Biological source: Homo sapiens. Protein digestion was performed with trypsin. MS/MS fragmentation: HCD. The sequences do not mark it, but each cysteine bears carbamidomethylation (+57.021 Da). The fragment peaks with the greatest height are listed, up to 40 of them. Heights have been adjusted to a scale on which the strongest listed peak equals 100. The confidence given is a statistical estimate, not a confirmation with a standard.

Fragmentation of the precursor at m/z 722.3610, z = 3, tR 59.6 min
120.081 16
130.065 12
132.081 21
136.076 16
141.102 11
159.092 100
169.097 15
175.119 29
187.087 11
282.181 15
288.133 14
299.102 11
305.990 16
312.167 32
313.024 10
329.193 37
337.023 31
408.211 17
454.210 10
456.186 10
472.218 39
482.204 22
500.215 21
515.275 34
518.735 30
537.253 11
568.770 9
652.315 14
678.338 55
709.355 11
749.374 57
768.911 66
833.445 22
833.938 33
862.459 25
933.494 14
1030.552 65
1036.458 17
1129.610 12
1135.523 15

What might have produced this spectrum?
* [Gln->pyro-Glu]-QTTWEGGHRVPALAYWPGR | high, 99%

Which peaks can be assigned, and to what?
  136.076 immonium Y
  141.102 int(PA-CO)
  159.092 immonium W
  169.097 int(PA)
  175.119 y1
  282.181 int(PAL)
  288.133 int(TW)
  312.167 y3-NH3
  329.193 y3
  408.211 int(GGHR)
  472.218 a4
  482.204 b4-H2O
  500.215 b4
  515.275 y4
  518.735 b9²⁺
  652.315 b12²⁺
  678.338 y5
  749.374 y6
  768.911 y14²⁺
  833.445 y15²⁺
  862.459 y7
  933.494 y8
  1030.552 y9
  1036.458 b9
  1129.610 y10
  1135.523 b10

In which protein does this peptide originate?
Arylsulfatase G (ARSG, Q96EG1), residues 334 to 352.

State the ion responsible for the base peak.
mz=159.092; ion=immonium W; description=the immonium ion of tryptophan

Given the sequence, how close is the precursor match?
That is an error of +0.4 ppm, since the calculated m/z is 722.3607.

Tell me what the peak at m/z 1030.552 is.
The peak at m/z 1030.552 is the ion y9, which here means the last 9 residues (PALAYWPGR), charge 1+.